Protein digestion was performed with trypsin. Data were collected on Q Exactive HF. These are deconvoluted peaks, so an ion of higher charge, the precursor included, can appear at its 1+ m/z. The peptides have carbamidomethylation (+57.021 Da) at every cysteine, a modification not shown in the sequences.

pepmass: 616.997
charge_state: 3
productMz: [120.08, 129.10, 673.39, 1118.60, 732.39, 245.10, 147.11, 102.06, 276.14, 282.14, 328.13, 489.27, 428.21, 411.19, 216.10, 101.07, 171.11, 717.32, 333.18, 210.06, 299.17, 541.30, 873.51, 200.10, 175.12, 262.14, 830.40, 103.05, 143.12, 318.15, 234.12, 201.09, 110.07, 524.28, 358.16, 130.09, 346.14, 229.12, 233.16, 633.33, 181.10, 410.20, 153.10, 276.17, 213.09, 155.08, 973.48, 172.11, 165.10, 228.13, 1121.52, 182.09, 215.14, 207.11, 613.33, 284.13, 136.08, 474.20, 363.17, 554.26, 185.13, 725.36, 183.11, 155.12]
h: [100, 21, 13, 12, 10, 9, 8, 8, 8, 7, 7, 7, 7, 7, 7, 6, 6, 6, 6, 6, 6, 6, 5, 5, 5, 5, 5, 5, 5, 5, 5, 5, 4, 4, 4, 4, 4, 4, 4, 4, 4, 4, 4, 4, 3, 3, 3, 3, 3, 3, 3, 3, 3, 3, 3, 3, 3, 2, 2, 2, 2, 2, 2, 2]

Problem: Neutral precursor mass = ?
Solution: It comes to 1847.969 Da, via (m/z − 1.00728) × 3.

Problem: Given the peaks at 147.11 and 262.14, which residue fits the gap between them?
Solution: The residue matching the gap of 115.03 is aspartate (D), residue mass 115.03.

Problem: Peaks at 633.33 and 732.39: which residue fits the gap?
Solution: The step is 99.06; valine (V) has residue mass 99.07 and matches it.

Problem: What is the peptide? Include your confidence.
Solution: FKDEIVPM(ox)TVLAGVADK, 99%

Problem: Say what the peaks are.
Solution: y(1) at 147.11; y(2) at 262.14; y(3) at 333.18; y(5) at 489.27; y(7) at 673.39; y(9) at 873.51; b(2) at 276.17; b(5) at 633.33; b(6) at 732.39; y(1)-H2O at 129.10; y(1)-NH3 at 130.09; int. AGV at 228.13; int. AGVA at 299.17; int. DEI at 358.16; imm E at 102.06; imm F at 120.08

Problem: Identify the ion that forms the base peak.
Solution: m/z 120.08 is identified as imm F, representing the immonium ion of phenylalanine.

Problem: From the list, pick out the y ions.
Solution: y1, y2, y3, y5, y7 and y9.